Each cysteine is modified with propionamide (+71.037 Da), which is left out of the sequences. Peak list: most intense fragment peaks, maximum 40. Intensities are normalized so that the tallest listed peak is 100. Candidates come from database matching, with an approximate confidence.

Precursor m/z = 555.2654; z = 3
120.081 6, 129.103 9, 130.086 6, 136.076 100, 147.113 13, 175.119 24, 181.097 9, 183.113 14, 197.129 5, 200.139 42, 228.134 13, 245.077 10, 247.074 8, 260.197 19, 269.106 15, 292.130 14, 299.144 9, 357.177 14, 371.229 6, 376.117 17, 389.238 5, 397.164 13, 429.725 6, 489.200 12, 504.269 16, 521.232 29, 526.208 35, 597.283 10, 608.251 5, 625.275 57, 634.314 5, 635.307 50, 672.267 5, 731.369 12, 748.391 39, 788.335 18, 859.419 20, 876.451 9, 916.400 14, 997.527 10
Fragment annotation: 136.076 = imm. Y; 625.275 = b(5); 635.307 = y(5); 748.391 = y(6); 526.208 = b(4); 859.419 = y(7)-17; 260.197 = y(2); 788.335 = b(6); 376.117 = internal-MDE; 504.269 = y(4); 269.106 = b(2); 916.400 = b(7); 292.130 = internal-YQ; 357.177 = internal-QEV; 397.164 = b(3); 147.113 = y(1); 731.369 = y(6)-17; 489.200 = internal-IMDE; 597.283 = a(5); 245.077 = internal-DE; 129.103 = y(1)-18; 876.451 = y(7); 247.074 = internal-MD; 130.086 = y(1)-17; 371.229 = y(3)-18; 429.725 = y(7)-18^2; 634.314 = y(10)^2; 389.238 = y(3); 608.251 = b(5)-17
Candidate: MHQEVYQIMDEIK
Posterior probability: 0.99
Modified residues: none
Elemental formula: C72H114N18O23S2
Calculated mass: 1662.7746 Da
Share of listed intensity explained: 77%
Bonds covered: 11 of 12
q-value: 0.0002
Protein match: Alanine--glyoxylate aminotransferase (AGXT, A7MBF1)
Residues: 71-83
Taxon: Bos taurus
Observed mass: 1662.774 Da
Residues whose order the peaks leave open: M1-H2

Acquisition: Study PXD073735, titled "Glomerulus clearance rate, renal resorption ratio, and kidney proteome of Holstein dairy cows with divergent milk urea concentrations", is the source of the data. Sample from Bos taurus. Recorded for this sample: strain: German Holstein; material: kidney cortex and medulla; medium: total mixed ration, 15% crude protein. The protein sample was treated with trypsin for digestion. The peptides were measured on Q Exactive HF.